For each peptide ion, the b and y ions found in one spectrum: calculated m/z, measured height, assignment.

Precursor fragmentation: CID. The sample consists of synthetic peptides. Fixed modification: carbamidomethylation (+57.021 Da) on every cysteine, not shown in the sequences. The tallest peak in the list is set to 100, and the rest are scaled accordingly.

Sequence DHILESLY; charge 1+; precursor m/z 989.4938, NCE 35
366.177	45	b3
479.261	30	b4
608.304	85	b5
624.324	4	y5
695.336	57	b6
737.408	4	y6
808.420	100	b7
874.467	6	y7

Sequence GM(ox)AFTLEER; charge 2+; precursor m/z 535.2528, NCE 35
175.119	4	y1
205.064	31	b2
276.101	34	b3
304.162	21	y2
324.172	3	y5^2
423.170	32	b4
433.204	39	y3
506.742	10	y8^2
524.217	15	b5
546.288	33	y4
637.301	16	b6
647.336	84	y5
766.344	9	b7
794.404	70	y6
865.441	100	y7
895.387	5	b8

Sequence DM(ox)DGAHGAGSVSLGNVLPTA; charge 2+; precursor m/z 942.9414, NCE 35
288.155	20	y3
401.239	10	y4
643.214	2	b6
671.372	3	y7
693.291	2	b15^2
725.886	2	y16^2
742.825	16	b16^2
754.397	2	y17^2
771.273	5	b8
784.456	2	y8
799.367	25	b17^2
828.294	3	b9
847.894	5	b18^2
871.488	11	y9
885.428	2	y19^2
898.418	11	b19^2
915.326	5	b10
970.557	2	y10
1014.395	12	b11
1101.427	4	b12
1114.610	3	y12
1214.511	12	b13
1242.669	2	y14
1271.532	3	b14
1385.575	3	b15
1484.643	26	b16
1597.728	100	b17